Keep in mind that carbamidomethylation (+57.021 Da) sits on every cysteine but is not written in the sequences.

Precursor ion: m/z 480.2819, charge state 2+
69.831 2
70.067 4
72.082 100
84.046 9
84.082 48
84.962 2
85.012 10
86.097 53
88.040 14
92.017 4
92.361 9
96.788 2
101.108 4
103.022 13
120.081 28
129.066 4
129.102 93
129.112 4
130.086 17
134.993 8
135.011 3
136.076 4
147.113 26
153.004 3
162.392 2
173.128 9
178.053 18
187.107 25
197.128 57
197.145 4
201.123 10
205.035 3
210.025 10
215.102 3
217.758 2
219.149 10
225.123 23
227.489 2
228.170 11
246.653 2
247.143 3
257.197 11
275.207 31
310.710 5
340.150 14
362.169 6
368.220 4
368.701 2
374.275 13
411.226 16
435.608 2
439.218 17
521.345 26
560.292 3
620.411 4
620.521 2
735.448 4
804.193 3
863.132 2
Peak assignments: 147.113 = y1 | 275.207 = y2 | 374.275 = y3 | 521.345 = y4 | 620.411 = y5 | 310.710 = y5++ | 368.220 = y6++ | 225.123 = b2 | 340.150 = b3 | 439.218 = b4 | 129.102 = y1-H2O | 130.086 = y1-NH3 | 257.197 = y2-H2O | 84.046 = a1 | 197.128 = a2 | 411.226 = a4 | 187.107 = int DV-CO | 215.102 = int DV | 219.149 = int VF-CO | 228.170 = int VK | 247.143 = int VF | 362.169 = int DVF | 72.082 = Imm-V | 84.082 = Imm-K-NH3 | 86.097 = Imm-L/I | 88.040 = Imm-D | 101.108 = Imm-K | 120.081 = Imm-F
Shortlist:
- (pyro)-QLDVFVKK, secure
Calculated monoisotopic mass: 958.5488 Da; Precursor mass error: +0.5 ppm; Cleavages seen: 6 of 7; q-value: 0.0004; Measured neutral mass: 958.549 Da

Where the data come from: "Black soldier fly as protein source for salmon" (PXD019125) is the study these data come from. The sample under study is from Salmo salar. Sample details: material: skin mucus; time: 7 weeks of feeding. The proteins were cleaved with trypsin. Instrument and fragmentation method: Q Exactive, HCD.